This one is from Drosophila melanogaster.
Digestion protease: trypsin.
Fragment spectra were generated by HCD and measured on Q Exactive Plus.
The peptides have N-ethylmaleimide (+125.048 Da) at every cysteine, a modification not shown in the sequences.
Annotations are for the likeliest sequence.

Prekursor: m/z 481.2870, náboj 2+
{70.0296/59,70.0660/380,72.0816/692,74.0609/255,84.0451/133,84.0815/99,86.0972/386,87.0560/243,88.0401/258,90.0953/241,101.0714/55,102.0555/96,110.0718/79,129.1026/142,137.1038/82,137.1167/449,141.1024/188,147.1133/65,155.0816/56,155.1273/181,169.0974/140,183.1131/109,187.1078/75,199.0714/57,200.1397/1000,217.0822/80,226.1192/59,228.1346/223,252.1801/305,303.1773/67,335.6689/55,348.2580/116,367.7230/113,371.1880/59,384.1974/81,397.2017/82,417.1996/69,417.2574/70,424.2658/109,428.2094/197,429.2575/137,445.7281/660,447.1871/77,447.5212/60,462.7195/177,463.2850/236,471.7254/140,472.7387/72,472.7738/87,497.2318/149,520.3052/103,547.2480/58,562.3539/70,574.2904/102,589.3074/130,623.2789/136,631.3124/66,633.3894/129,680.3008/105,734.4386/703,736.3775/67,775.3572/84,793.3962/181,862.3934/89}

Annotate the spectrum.
ion	m/z
y1 +K[Label:13C(6)15N(2)]	155.1273
y3 +ND	384.1974
y4 +K[Label:13C(6)15N(2)]	520.3052
y5 +I	633.3894
y6 +T	734.4386
y6++	367.7230
y7++ +I	424.2658
b2 +NI	228.1346
y1-H2O	137.1167
a1	87.0560
a2	200.1397
p-NH3++	472.7738
immonium T	74.0609
immonium L/I	86.0972
immonium D	88.0401

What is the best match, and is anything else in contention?
NITIK[Label:13C(6)15N(2)]NDK[Label:13C(6)15N(2)], 99%

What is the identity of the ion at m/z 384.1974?
m/z 384.1974 corresponds to y3, i.e. the last 3 residues (NDK), charge 1+.

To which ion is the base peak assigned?
You are looking at a2 at m/z 200.1397, which corresponds to the first 2 residues (NI), charge 1+, minus CO.

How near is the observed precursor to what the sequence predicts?
The calculated m/z is 481.2860, so the error is +2.0 ppm.

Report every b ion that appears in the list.
b2.